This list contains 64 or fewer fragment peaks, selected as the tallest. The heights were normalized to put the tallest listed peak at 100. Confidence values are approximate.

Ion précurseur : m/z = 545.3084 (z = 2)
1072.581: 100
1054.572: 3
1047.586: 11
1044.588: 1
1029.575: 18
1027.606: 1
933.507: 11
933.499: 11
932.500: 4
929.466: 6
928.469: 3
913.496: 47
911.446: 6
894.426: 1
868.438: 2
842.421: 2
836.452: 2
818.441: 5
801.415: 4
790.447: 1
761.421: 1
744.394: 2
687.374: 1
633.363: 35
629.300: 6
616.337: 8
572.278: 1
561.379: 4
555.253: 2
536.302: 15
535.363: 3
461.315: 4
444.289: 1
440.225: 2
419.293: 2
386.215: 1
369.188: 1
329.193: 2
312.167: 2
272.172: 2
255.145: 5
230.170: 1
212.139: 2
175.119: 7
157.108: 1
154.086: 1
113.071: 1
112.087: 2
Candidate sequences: {"[+304.2071]-RGDAGGPR": 0.99}
Mods: a TMTpro tag on the N-terminus
Formula: C38[13C]7H77N15[15N]2O14
Calculated mass: 1088.6011 Da
Matched intensity: 31%
Bond coverage: 7 of 7
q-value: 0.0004
Protein: THUMP domain-containing protein 1 (Thumpd1, Q99J36)
Residues: 30-37
Organism: Mus musculus
Neutral mass: 1088.602 Da
Residues whose order the peaks leave open: none
Peak labels: b3 633.363, p-H2O++ 536.302, b3-NH3 616.337, y1 175.119, y7 629.300, b6 818.441, y2-NH3 255.145, b1 461.315, b6-NH3 801.415, y3-NH3 312.167, b5-NH3 744.394, y5-NH3 440.225, imm R-NH3 112.087, y2 272.172, y6-NH3 555.253, y3 329.193, b5 761.421, y1-H2O 157.108, y4 386.215, a6 790.447, y6 572.278, y4-NH3 369.188, b4-NH3 687.374

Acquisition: The origin of the sample is Mus musculus. Proteomic atlas of aging across eight mouse tissues (aorta, brain, heart, kidney, liver, lung, gastrocnemius muscle, abdominal skin) from male mice aged 6, 15, 24 and 30 months, with 4 biological replicates per age. Whole-tissue lysates and, for five tissues, a low-soluble protein-enriched fraction were analysed with TMT16plex labelling, so each multiplexed run combines all ages. Conditions of this sample: strain: C57BL/6J; genotype: wild type; mixed in run: ages 6, 15, 24 and 30 months. The digestion used trypsin. Which instrument? Orbitrap Fusion Lumos.